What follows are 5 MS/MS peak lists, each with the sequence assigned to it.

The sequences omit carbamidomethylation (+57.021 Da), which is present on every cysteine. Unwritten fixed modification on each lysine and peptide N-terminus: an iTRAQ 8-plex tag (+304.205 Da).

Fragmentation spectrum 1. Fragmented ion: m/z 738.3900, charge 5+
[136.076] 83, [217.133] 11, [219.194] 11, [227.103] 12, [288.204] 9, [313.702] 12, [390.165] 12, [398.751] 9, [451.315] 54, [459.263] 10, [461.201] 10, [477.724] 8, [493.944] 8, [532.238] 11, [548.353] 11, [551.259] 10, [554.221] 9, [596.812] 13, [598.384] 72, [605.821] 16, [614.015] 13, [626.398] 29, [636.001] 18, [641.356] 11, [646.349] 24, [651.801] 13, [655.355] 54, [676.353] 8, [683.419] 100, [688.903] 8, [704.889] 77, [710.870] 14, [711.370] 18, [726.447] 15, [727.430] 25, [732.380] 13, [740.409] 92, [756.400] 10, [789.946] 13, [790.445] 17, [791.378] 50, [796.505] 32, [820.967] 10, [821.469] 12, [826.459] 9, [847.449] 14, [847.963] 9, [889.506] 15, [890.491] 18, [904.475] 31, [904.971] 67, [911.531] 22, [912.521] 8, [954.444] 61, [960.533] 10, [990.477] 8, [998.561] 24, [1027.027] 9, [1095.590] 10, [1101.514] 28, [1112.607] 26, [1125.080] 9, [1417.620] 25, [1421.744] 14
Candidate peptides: {"AALEHPDATVVAVN[+0.9840]DPFLTPEYAAYQFK isolated at M+1": 0.85, "another sequence or form": 0.15}
Explained peaks:
451.32 → y1
598.38 → y2
726.45 → y3
889.51 → y4
960.53 → y5
710.87 → y9^2
826.46 → b5
605.82 → b9^2
655.36 → b10^2
704.89 → b11^2
740.41 → b12^2
789.95 → b13^2
847.45 → b14^2
904.97 → b15^2
1027.03 → b17^2
596.81 → b9-18^2
646.35 → b10-18^2
1125.08 → b19-18^2
227.10 → internal PE
390.17 → internal PEY
461.20 → internal PEYA
532.24 → internal PEYAA
136.08 → Imm-Y
711.37 → y9^2 13C
790.45 → b13^2 13C

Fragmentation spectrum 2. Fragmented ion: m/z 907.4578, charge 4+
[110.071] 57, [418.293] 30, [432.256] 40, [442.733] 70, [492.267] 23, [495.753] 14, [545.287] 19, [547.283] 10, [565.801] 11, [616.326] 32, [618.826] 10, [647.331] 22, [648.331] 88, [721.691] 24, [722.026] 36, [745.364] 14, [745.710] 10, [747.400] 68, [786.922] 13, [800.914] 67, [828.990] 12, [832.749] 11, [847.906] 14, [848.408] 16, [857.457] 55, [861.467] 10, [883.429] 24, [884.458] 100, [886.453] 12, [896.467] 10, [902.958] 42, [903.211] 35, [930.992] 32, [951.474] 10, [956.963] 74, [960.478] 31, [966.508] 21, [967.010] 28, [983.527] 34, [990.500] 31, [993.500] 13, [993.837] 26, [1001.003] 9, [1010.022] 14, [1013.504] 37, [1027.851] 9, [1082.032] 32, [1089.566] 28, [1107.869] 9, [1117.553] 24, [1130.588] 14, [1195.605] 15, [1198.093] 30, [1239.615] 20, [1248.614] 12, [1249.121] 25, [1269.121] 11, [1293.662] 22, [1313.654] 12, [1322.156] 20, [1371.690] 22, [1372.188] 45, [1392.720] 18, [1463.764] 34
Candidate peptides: {"LQEGEEVFGVAHLFASFNDTFVHVTDLSGR isolated at M+1": 0.99}
Organism: Phaeodactylum tricornutum
Explained peaks:
432.26 → y4
547.28 → y5
648.33 → y6
747.40 → y7
884.46 → y8
442.73 → y8^2
983.53 → y9
492.27 → y9^2
1130.59 → y10
565.80 → y10^2
616.33 → y11^2
847.91 → y15^2
883.43 → y16^2
956.96 → y17^2
1013.50 → y18^2
1082.03 → y19^2
721.69 → y19^3
1117.55 → y20^2
745.36 → y20^3
1195.61 → y22^2
1269.12 → y23^2
418.29 → b1
861.47 → b5
990.50 → b6
1089.57 → b7
1293.66 → b9
1392.72 → b10
1463.76 → b11
800.91 → b12^2
857.46 → b13^2
930.99 → b14^2
966.51 → b15^2
1010.02 → b16^2
1198.09 → b19^2
1248.61 → b20^2
1322.16 → b21^2
1371.69 → b22^2
960.48 → b23^3
993.50 → b24^3
1239.62 → b20-18^2
1313.65 → b21-17^2
902.96 → precursor-17^4
110.07 → Imm-H
722.03 → y19^3 13C
848.41 → y15^2 13C
903.21 → precursor-17^4 13C
967.01 → b15^2 13C
993.84 → b24^3 13C
1249.12 → b20^2 13C
1372.19 → b22^2 13C

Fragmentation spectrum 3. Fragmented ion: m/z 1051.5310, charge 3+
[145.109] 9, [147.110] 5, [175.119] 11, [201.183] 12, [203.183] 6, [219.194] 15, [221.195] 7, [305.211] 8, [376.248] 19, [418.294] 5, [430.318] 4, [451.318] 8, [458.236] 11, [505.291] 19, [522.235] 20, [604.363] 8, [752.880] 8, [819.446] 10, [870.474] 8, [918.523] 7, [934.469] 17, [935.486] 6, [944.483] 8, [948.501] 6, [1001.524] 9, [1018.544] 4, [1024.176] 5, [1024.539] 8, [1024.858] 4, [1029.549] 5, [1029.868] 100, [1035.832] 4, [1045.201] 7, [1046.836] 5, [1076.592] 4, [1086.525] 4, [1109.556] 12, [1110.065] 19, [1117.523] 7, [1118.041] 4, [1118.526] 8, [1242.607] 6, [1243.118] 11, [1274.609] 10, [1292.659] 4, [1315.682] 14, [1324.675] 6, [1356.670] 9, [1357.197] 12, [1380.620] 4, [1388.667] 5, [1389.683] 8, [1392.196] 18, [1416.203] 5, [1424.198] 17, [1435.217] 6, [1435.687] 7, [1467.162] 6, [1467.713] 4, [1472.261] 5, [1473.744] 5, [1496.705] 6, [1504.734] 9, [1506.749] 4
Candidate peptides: {"AEVSQVGTISANADREIGDLIADAM[+15.9949]ER isolated at M+1": 0.90}
Organism: Phaeodactylum tricornutum
Explained peaks:
175.12 → y1
522.24 → y4
934.47 → y8
1504.73 → y13
752.88 → y13^2
1117.52 → y21^2
1274.61 → y24^2
1388.67 → y26^2
376.25 → b1
505.29 → b2
604.36 → b3
819.45 → b5
918.52 → b6
1076.59 → b8
1109.56 → b19^2
1315.68 → b23^2
458.24 → y4-64
1356.67 → y26-64^2
1416.20 → b25-17^2
1029.87 → precursor-64^3
1045.20 → precursor-18^3
305.21 → whole tag
1110.07 → b19^2 13C

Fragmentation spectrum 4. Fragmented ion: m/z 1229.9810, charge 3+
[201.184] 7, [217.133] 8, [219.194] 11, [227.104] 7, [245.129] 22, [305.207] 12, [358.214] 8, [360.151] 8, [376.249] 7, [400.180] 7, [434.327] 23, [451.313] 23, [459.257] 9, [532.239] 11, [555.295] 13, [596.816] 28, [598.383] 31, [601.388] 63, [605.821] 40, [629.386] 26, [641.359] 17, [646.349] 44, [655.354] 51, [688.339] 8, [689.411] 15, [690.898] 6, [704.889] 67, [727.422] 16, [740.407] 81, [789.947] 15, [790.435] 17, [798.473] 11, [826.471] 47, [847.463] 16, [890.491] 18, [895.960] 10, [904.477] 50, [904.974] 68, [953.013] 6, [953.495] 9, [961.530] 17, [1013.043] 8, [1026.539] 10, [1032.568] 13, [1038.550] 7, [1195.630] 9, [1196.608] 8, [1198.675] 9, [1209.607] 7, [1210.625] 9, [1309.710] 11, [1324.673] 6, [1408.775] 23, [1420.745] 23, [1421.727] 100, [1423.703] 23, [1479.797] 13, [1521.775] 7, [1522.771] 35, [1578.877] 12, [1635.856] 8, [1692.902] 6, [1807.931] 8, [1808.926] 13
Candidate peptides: {"AALEHPDATVVAVNDPFLTPEYAAYQ[+0.9840]FK isolated at M+1": 0.90}
Explained peaks:
451.31 → y1
598.38 → y2
727.42 → y3
890.49 → y4
961.53 → y5
1032.57 → y6
1195.63 → y7
1324.67 → y8
1421.73 → y9
1522.77 → y10
1635.86 → y11
376.25 → b1
689.41 → b4
826.47 → b5
1038.55 → b7
555.30 → b8^2
1210.63 → b9
605.82 → b9^2
1309.71 → b10
655.35 → b10^2
1408.78 → b11
704.89 → b11^2
1479.80 → b12
740.41 → b12^2
1578.88 → b13
789.95 → b13^2
1692.90 → b14
1807.93 → b15
904.48 → b15^2
953.01 → b16^2
1026.54 → b17^2
596.82 → b9-18^2
646.35 → b10-18^2
895.96 → b15-17^2
798.47 → a5
217.13 → internal PF-28
227.10 → internal PE
245.13 → internal PF
358.21 → internal PFL
400.18 → internal AVND
459.26 → internal PFLT
532.24 → internal PEYAA
904.97 → b15^2 13C
1808.93 → b15 13C

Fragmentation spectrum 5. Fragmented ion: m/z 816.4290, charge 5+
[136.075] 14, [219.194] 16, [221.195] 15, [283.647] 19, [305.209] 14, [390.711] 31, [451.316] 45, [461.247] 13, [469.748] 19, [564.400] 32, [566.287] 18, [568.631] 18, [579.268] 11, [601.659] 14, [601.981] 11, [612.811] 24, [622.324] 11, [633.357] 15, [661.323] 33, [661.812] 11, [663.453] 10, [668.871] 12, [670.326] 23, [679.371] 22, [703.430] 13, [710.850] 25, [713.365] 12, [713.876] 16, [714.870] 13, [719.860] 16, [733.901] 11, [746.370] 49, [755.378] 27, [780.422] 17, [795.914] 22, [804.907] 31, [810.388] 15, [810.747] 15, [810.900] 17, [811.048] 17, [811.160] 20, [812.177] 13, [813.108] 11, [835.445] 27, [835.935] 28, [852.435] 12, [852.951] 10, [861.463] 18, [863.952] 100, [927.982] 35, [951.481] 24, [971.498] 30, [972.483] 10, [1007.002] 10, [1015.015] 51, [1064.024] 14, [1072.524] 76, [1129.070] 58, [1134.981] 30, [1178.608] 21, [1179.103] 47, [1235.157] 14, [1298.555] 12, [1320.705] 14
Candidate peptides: {"NM[+15.9949]ITGTSQADVAVLVIDSSQGGFEAGISKDGQTR isolated at M+1": 0.90}
Organism: Phaeodactylum tricornutum
Explained peaks:
461.25 → y4
633.36 → y9^2
668.87 → y10^2
835.45 → y13^2
863.95 → y14^2
927.98 → y15^2
971.50 → y16^2
1015.02 → y17^2
1072.52 → y18^2
1129.07 → y19^2
1178.61 → y20^2
1235.16 → y21^2
566.29 → b2
679.37 → b3
780.42 → b4
1064.02 → y18-17^2
1179.10 → y20^2 13C

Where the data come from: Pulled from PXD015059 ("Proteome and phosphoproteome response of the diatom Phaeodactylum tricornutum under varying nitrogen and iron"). The sample material stems from Phaeodactylum tricornutum. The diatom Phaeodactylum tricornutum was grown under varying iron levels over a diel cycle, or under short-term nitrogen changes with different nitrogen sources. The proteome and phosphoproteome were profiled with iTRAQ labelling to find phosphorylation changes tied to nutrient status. The peptides come from proteins digested with trypsin. The experiment used LTQ Orbitrap Velos as its mass spectrometer.